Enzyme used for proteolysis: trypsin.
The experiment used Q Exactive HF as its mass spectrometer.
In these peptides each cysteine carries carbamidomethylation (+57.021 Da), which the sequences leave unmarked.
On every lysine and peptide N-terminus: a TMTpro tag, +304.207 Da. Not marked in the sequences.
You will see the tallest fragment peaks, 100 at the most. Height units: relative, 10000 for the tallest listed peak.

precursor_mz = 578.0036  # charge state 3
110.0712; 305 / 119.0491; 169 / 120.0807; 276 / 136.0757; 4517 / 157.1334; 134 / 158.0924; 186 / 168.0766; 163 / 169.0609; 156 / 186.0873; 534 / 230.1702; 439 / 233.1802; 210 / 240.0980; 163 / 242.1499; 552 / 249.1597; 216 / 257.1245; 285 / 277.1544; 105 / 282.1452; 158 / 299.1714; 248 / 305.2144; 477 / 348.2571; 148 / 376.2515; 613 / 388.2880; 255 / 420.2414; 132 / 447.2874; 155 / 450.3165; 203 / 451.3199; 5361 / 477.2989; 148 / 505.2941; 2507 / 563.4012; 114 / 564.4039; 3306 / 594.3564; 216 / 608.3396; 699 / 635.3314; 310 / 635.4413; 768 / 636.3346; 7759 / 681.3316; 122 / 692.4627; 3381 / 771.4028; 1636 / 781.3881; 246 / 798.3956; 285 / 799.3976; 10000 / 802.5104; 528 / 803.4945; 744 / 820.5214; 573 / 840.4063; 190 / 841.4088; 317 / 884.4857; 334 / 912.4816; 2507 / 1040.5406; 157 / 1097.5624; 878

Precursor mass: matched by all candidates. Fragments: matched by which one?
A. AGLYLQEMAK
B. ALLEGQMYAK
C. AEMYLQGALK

It's C: AEMYLQGALK.

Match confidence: very high, 99%
Explained peaks:
451.32	y1
564.40	y2
635.44	y3
692.46	y4
820.52	y5
376.25	b1
505.29	b2
636.33	b3
799.40	b4
912.48	b5
1040.54	b6
1097.56	b7
803.49	y5-17
781.39	b4-18
348.26	a1
477.30	a2
608.34	a3
771.40	a4
884.49	a5
158.09	int(QG-28)
186.09	int(QG)
242.15	int(LQ)
249.16	int(YL-28)
257.12	int(QGA)
277.15	int(YL)
299.17	int(LQG)
136.08	immonium Y
305.21	intact tag